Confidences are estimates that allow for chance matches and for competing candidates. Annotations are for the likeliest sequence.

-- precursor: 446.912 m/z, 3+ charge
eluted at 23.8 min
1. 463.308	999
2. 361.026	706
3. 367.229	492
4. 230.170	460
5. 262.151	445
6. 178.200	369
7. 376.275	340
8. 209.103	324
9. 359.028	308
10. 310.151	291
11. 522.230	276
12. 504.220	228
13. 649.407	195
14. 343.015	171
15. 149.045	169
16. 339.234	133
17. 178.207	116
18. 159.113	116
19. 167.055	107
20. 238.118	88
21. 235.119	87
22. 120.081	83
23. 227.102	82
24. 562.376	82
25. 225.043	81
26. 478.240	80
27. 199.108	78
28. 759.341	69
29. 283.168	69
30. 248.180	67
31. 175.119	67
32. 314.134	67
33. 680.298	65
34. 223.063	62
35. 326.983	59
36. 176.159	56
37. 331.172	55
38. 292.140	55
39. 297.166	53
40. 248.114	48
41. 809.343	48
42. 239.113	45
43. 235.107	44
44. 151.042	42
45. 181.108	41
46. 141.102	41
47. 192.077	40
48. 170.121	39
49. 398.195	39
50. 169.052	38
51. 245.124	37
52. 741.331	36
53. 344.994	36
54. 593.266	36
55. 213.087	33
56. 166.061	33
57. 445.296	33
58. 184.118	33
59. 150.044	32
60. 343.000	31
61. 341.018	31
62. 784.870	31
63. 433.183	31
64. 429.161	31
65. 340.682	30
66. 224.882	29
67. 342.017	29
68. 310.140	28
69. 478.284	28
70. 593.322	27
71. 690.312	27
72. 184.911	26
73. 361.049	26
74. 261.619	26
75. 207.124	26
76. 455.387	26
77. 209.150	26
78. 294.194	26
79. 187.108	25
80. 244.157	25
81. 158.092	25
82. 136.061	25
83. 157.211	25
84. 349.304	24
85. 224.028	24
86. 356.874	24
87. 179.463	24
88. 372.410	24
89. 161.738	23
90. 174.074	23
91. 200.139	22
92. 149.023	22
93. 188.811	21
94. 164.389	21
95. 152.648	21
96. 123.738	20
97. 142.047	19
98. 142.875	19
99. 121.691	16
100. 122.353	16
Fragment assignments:
181.11	a2
209.10	b2
230.17	cleaved tag
261.62	b5 2+
292.14	b3-H2O
310.14	int PDP
310.15	b3
314.13	int TPD
376.28	y1
445.30	y2-H2O
463.31	y2
504.22	b5-H2O
522.23	b5
562.38	y3
649.41	y4
759.34	b8-H2O
ID: AHTPDPASVSK(tmt), 99%
Molecular formula: C55[13C]4H96N15[15N]O19
Matched intensity: 37%
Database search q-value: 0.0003
Observed mass: 1337.714 Da

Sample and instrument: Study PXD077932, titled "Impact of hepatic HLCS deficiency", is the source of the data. Sampled organism(s): Mus musculus. Peptides were produced with trypsin as the protease. Spectra were recorded on Orbitrap Fusion Lumos using HCD fragmentation.